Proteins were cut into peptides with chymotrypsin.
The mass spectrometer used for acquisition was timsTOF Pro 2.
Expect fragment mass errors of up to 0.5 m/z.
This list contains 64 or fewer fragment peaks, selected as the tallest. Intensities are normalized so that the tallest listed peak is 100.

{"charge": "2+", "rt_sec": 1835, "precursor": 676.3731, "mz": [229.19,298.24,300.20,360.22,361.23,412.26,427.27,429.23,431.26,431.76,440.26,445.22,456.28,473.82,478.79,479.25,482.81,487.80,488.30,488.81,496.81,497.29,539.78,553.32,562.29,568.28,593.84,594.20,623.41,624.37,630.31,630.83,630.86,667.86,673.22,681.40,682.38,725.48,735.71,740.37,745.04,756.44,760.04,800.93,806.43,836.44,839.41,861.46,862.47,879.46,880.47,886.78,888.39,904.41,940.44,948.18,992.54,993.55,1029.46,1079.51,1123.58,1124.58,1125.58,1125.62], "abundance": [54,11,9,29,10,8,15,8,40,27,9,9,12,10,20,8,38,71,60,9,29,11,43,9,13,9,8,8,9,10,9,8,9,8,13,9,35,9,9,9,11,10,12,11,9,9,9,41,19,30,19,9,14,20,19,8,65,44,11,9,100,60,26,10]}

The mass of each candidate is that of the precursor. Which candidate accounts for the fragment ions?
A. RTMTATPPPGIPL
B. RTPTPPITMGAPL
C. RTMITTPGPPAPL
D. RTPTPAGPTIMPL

The answer is RTPTPAGPTIMPL, option D.

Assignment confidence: very strong, 99%
Marked peaks: 229.19 y2, 360.22 y3, 456.28 b4, 553.32 b5, 624.37 b6, 681.40 b7, 861.46 b9-18, 879.46 b9, 880.47 b9 13C, 992.54 b10, 993.55 b10 13C, 1123.58 b11, 1124.58 b11 13C